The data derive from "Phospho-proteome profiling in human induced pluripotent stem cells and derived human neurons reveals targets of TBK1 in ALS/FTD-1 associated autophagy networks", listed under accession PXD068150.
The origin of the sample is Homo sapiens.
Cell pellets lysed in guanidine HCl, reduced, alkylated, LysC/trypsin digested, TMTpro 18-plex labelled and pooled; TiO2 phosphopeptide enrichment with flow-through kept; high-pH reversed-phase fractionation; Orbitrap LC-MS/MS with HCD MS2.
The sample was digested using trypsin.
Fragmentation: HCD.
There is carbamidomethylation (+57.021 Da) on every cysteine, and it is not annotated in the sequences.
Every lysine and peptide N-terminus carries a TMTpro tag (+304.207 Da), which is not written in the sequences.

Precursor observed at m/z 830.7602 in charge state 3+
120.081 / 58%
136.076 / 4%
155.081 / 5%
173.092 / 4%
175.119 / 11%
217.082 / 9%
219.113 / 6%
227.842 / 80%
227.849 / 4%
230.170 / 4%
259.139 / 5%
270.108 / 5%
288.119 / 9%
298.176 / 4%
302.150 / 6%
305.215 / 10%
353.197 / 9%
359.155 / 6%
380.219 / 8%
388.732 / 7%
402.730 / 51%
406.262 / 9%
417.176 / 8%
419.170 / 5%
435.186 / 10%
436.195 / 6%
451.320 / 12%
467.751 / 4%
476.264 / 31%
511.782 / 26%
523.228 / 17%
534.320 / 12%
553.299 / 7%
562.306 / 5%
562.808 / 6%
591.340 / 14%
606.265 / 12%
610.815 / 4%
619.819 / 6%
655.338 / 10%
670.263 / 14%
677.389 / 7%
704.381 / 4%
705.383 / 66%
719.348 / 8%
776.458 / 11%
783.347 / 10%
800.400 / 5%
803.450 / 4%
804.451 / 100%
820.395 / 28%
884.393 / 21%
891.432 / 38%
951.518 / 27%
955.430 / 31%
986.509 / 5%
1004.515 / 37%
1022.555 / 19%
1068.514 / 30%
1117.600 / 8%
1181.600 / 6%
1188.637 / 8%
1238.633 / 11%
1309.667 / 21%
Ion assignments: 804.451 b5; 705.383 b4; 120.081 imm. F; 891.432 y8-CH4SO; 1004.515 y9-CH4SO; 955.430 y8; 1068.514 y9; 820.395 y7-CH4SO; 951.518 b6; 884.393 y7; 1309.667 b10; 1022.555 b7; 523.228 y4; 591.340 b3; 670.263 y5; 606.265 y5-CH4SO; 534.320 b2; 1238.633 b9; 776.458 a5; 175.119 y1; 435.186 internal FATD; 783.347 y6; 305.215 tag ion; 406.262 b1; 288.119 internal ATD; 217.082 internal TD; 1117.600 y10-CH4SO; 1188.637 y11-CH4SO; 719.348 y6-CH4SO; 677.389 a4; 1181.600 y10; 219.113 internal FA; 436.195 y3; 359.155 internal ATDA; 419.170 y3-NH3; 155.081 internal AT-H2O; 270.108 internal ATD-H2O; 259.139 y2-NH3; 173.092 internal AT
Ranking:
#1 TQGNVFATDAILATLM(ox)SCTR, 99%
Mods: oxidation on M16
Monoisotopic mass: 2489.2579 Da
Mass error: +0.4 ppm
Explained intensity: 69%
Taxon: Homo sapiens
Precursor neutral mass: 2489.259 Da
Residues the ladder does not order: T8-D9, C18-T19